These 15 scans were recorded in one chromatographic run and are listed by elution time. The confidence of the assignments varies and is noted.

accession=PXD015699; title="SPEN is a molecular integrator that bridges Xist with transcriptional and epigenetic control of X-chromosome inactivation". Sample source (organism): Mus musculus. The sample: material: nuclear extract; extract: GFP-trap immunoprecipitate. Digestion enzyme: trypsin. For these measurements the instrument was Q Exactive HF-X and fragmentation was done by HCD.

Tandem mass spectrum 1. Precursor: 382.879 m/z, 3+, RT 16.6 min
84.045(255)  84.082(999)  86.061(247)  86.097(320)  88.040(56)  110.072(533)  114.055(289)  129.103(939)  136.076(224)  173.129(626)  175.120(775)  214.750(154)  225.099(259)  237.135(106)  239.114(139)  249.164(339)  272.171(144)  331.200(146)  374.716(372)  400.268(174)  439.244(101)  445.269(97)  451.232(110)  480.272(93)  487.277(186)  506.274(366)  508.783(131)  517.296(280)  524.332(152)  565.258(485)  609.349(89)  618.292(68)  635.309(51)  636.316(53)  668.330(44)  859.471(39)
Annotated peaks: -
Best candidate: no reliable match

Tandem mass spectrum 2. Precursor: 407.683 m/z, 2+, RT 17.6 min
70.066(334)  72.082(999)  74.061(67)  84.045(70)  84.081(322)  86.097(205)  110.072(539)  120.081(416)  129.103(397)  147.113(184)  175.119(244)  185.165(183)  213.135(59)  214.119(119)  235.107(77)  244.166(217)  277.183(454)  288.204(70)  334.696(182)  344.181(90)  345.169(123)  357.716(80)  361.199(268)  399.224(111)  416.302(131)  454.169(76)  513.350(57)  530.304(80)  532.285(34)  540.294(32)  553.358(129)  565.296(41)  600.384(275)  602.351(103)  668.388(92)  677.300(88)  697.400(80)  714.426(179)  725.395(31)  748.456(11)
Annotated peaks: y1 (175.12); y2 (361.20); y6 (677.30); b5 (454.17); imm. H (110.07)
Best candidate: HGSGDWR (prob. 35%)

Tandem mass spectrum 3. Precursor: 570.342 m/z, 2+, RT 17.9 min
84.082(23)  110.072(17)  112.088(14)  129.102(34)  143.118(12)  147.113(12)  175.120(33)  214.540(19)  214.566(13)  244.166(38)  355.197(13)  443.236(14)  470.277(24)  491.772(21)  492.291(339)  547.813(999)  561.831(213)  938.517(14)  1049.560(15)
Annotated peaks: -
Best candidate: no confident match

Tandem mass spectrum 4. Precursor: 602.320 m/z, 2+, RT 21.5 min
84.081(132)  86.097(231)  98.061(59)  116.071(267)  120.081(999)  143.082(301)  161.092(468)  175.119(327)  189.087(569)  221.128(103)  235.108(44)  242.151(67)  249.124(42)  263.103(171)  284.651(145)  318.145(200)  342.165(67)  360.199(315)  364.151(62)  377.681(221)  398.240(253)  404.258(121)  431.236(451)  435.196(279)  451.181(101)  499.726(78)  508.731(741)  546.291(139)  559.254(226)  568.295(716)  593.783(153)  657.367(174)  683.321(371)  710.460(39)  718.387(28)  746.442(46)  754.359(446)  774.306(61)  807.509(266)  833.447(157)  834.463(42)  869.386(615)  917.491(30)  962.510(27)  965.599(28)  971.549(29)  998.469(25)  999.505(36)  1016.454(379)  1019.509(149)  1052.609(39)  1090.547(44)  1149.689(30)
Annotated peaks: -
Best candidate: none found
Several fragments fit a peptide of similar m/z: STFDADHAGQR [z=2] - y1 (175.12); b2 (189.09); y3 (360.20); y4 (431.24); b4 (451.18); y5 (568.30); y6 (683.32); y7 (754.36); b7 (774.31); y8 (869.39); y9 (1016.45)

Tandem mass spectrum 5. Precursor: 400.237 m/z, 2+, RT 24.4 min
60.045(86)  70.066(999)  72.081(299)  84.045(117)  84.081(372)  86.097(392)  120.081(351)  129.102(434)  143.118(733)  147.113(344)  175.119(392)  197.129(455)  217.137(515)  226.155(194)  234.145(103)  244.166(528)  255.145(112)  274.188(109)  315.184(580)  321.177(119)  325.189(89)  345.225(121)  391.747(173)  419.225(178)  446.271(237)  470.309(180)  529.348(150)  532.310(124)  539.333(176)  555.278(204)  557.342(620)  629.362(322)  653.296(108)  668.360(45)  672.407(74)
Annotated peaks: y1 (147.11); y2 (234.15); y4 (419.23); y5 (532.31); y6 (629.36); y6(2+) (315.18); y1-H2O (129.10); a2 (143.12); int(VP) (197.13); int(PLN) (325.19); imm. S (60.05); imm. P (70.07); imm. V (72.08); imm. K-NH3 (84.08); imm. L/I (86.10)
Best candidate: AVPLNASK (prob. 90%)
Formula: C35H62N10O11 | Share of listed intensity explained: 55% | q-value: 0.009 | Protein's organism: Mus musculus

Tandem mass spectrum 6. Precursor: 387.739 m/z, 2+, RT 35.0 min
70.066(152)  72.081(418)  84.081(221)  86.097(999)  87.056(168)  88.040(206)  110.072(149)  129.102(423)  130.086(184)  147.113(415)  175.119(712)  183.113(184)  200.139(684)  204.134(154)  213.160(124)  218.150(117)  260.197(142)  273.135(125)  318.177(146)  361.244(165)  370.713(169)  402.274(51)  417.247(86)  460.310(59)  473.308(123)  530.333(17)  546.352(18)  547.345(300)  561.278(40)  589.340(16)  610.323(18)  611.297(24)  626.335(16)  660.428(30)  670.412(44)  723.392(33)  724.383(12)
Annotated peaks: y1 (147.11); y2 (260.20); y3 (361.24); y4 (460.31); y5 (547.35); y6 (660.43); y1-H2O (129.10); y1-NH3 (130.09); a1 (87.06); a2 (200.14); imm. V (72.08); imm. K-NH3 (84.08); imm. L/I (86.10)
Best candidate: NLSVTIK (prob. 98%)
Formula: C34H63N9O11 | Share of listed intensity explained: 61% | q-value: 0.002 | Protein's organism: Mus musculus

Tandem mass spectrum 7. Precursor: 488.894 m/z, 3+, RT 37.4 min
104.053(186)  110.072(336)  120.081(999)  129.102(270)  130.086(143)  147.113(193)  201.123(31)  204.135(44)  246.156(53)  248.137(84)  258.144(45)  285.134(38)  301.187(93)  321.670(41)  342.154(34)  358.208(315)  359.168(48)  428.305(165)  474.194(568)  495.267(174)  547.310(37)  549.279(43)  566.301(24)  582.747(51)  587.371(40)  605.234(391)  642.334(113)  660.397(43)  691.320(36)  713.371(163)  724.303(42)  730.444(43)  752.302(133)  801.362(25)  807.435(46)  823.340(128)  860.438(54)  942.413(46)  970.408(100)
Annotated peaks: -
Best candidate: no peptide assigned

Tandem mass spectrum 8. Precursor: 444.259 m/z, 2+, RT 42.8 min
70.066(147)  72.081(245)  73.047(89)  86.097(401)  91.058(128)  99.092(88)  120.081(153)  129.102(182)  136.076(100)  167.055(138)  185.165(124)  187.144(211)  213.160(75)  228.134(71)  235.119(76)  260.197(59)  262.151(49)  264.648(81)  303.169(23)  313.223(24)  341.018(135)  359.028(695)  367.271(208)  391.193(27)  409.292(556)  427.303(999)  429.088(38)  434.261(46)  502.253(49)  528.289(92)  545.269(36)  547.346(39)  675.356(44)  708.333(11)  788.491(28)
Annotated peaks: -
Best candidate: unassigned

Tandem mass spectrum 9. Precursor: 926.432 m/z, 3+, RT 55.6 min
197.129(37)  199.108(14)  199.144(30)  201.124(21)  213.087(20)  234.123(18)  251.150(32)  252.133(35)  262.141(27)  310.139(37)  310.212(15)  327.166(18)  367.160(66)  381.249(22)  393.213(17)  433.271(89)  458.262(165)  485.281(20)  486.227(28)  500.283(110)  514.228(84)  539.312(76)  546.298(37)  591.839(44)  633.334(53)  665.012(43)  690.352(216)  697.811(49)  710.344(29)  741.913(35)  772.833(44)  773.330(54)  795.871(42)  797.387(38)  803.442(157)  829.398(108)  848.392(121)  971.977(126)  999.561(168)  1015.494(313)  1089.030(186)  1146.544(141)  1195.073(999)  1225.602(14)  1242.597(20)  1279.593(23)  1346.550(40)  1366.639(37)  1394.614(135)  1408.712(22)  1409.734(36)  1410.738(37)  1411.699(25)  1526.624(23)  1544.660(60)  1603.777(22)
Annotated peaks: -
Best candidate: unknown

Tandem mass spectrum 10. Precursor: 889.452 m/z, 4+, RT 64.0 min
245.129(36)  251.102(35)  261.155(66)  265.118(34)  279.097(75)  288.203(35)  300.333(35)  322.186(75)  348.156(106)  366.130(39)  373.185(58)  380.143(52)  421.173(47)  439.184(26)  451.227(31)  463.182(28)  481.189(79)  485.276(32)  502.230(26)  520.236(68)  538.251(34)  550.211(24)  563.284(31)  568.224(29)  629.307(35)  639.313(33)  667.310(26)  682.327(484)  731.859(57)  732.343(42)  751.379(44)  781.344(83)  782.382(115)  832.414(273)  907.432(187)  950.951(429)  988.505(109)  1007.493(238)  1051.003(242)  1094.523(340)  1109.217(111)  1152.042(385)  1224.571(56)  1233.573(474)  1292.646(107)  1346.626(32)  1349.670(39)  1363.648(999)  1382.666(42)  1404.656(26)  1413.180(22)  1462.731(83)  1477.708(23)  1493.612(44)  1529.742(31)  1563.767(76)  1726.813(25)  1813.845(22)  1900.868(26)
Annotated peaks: y2 (261.16); y9 (988.51); y10(2+) (563.28); y23(2+) (1292.65); y29(3+) (1109.22); b26(2+) (1462.73); y4-NH3 (485.28)
Best candidate: TKPFQQQLDAFEAEKQALLNEHGATQEQLNK (prob. 60%)

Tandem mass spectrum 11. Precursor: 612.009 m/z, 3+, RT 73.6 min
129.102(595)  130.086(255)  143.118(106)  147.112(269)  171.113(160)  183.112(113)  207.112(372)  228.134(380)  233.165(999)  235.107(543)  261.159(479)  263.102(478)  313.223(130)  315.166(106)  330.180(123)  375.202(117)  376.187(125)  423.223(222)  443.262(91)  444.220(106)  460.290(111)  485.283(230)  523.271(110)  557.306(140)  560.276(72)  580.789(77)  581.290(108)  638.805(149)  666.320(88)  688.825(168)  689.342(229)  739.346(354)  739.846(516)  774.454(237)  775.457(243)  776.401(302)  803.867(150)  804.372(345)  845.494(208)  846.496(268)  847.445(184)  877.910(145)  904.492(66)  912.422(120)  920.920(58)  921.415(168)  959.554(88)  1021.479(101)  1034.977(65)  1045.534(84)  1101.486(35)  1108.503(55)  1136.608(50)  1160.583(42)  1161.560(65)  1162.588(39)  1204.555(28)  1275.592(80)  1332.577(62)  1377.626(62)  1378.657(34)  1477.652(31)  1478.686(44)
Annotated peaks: -
Best candidate: no reliable match

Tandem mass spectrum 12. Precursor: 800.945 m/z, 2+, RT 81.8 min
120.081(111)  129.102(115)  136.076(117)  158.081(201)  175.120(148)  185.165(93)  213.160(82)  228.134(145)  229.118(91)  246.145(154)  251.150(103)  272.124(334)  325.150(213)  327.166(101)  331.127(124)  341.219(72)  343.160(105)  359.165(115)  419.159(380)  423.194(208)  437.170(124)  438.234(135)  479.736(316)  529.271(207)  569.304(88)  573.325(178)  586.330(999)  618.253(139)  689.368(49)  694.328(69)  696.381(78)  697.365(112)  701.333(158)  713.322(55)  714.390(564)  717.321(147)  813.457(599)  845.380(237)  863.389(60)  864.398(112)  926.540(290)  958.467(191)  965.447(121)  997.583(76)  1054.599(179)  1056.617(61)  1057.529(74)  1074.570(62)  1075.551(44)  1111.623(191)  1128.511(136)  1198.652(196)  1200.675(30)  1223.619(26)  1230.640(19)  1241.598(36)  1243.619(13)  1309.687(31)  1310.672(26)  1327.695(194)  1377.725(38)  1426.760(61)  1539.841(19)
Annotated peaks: -
Best candidate: unidentified

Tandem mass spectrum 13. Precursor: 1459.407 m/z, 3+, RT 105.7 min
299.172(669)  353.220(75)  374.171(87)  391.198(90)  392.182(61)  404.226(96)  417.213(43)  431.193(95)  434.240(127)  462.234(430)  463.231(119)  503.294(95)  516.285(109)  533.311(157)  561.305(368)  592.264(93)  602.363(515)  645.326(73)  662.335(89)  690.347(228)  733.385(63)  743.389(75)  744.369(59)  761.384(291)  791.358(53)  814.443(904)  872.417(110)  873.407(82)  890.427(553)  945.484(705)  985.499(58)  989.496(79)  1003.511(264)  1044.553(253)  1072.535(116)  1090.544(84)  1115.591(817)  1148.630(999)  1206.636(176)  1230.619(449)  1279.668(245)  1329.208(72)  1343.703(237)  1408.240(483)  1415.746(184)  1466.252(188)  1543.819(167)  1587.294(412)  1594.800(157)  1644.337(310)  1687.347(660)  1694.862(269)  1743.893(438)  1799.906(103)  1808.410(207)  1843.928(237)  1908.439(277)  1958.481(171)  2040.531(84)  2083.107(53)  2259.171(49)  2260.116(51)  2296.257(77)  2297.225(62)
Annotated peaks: y3 (404.23); y4 (503.29); y5 (602.36); y7 (814.44); y8 (945.48); y9 (1044.55); y10 (1115.59); y11 (1230.62); y12 (1343.70); y14 (1543.82); y19 (2083.11); y21(2+) (1148.63); y23(2+) (1279.67); y24(2+) (1329.21); y26(2+) (1408.24); y29(2+) (1587.29); y31(2+) (1687.35); y32(2+) (1743.89); y33(2+) (1808.41); y34(2+) (1843.93); b3 (299.17); b4 (462.23); b5 (561.31); b6 (690.35); b7 (761.38); b8 (890.43); b9 (1003.51); b10 (1090.54); y33-NH3(2+) (1799.91); b8-H2O (872.42); b8-NH3 (873.41); b9-H2O (985.50); b10-H2O (1072.54); a4 (434.24); a5 (533.31); a7 (733.39); int(YVE-H2O) (374.17); int(QYV) (391.20); int(YVE) (392.18)
Best candidate: GLQYVEAEISINEDGTVFDGRPIESLSLIDAVMPDVVQTR (prob. 99%)
Formula: C191H307N49O66S | Share of listed intensity explained: 80% | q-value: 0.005 | Protein's organism: Mus musculus

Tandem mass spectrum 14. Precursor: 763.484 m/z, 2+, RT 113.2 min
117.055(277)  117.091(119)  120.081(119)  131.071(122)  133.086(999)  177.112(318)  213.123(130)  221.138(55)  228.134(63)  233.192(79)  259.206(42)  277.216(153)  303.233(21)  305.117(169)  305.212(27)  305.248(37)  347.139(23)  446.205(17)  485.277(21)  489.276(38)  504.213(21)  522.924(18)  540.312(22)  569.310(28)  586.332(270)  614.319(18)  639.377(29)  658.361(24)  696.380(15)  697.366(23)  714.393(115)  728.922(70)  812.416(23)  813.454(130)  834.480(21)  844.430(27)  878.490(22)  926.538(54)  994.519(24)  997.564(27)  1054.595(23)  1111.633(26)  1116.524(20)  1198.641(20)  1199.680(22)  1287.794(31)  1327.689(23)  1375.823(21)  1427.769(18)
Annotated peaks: -
Best candidate: no peptide assigned

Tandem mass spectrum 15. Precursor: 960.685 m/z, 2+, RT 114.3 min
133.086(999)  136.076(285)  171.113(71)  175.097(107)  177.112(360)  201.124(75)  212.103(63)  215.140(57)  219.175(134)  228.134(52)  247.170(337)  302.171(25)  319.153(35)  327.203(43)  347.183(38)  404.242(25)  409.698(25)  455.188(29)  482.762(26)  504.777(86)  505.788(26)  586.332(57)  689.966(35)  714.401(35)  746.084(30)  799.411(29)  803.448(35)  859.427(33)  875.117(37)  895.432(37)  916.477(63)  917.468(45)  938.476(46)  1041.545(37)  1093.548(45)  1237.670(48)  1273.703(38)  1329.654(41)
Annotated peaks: -
Best candidate: no peptide assigned